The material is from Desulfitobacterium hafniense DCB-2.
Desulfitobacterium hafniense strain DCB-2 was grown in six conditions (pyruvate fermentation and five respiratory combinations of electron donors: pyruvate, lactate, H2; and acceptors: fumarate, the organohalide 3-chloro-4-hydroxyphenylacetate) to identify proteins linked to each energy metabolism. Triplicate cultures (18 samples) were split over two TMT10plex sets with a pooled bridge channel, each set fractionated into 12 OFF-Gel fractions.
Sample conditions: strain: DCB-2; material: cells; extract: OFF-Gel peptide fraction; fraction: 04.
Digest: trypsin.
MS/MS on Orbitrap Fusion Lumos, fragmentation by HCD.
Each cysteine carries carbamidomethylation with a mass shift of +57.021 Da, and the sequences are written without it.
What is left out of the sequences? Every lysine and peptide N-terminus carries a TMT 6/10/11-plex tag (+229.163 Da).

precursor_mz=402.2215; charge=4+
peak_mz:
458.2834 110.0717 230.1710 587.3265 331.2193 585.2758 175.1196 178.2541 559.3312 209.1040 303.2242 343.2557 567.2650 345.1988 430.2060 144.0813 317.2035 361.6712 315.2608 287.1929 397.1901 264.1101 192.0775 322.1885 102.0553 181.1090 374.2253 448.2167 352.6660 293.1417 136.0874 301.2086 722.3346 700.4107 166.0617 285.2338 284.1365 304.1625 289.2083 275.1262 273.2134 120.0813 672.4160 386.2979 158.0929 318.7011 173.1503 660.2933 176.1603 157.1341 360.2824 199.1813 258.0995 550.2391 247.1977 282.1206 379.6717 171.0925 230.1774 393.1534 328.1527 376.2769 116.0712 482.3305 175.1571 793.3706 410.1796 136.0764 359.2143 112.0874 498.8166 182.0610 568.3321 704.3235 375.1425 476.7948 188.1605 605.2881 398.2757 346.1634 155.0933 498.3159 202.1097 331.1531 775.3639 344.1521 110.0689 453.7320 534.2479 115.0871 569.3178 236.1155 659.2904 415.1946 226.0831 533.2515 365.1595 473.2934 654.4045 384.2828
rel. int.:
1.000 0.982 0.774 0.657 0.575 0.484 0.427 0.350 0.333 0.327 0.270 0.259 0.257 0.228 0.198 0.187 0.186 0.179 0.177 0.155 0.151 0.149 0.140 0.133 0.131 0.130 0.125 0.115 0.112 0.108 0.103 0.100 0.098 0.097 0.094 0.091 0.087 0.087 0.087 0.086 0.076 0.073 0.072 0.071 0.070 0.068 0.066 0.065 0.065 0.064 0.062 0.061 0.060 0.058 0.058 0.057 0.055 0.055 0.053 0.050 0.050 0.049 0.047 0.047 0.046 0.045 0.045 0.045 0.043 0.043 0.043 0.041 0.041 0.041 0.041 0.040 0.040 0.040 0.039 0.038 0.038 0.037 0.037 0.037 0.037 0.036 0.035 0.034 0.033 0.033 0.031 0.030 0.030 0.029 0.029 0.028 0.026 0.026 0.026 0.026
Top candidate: IDELIAHH(ox)QER 0.60
Observed mass: 1604.857 Da
Peak labels:
458.2834	b(2)
110.0717	imm. H
230.1710	intact tag
587.3265	b(3)
585.2758	y(4)
175.1196	y(1)
559.3312	a(3)
209.1040	internal AH
343.2557	b(1)
567.2650	y(4)-18
361.6712	y(5)^2
315.2608	a(1)
397.1901	y(6)^2
322.1885	internal IAH
102.0553	imm. E
181.1090	internal AH-28
352.6660	y(5)-18^2
293.1417	y(4)^2
722.3346	y(5)
700.4107	b(4)
284.1365	y(4)-18^2
304.1625	y(2)
672.4160	a(4)
158.0929	y(1)-17
282.1206	internal H(ox)Q
793.3706	y(6)
112.0874	imm. R-17
704.3235	y(5)-18
775.3639	y(6)-18
453.7320	y(7)^2
569.3178	b(3)-18
415.1946	y(3)-17